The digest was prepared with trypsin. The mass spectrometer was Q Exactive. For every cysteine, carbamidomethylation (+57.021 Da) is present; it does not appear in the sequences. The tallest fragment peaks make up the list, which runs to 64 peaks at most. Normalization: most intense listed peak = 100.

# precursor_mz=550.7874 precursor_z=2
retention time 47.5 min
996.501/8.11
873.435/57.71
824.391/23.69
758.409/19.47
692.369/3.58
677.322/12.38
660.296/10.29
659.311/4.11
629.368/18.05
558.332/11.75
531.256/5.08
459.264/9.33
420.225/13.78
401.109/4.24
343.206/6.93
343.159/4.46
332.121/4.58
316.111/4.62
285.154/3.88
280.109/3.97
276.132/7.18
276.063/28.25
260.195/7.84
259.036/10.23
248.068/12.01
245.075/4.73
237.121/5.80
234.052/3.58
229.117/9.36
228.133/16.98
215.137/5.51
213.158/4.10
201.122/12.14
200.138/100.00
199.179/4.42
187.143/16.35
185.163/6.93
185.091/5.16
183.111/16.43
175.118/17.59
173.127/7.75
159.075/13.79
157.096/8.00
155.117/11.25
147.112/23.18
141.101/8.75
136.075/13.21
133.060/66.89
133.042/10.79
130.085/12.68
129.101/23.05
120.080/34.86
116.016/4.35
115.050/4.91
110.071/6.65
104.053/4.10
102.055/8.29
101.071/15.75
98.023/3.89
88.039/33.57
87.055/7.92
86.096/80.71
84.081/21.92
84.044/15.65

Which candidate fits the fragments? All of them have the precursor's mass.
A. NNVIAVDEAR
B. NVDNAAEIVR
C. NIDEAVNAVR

C, peptide NIDEAVNAVR. Looking at matched b and y ions, we get 1 for A, 1 for B and 8 for C.

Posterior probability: 0.99
What each peak is: 84.044: immonium E-H2O; 86.096: immonium L/I; 87.055: a1+; 88.039: immonium D; 102.055: immonium E; 175.118: y1+; 200.138: a2+; 228.133: b2+; 285.154: AVN internal; 316.111: DEA internal; 343.159: b3+; 459.264: y4+; 558.332: y5+; 629.368: y6+; 758.409: y7+; 873.435: y8+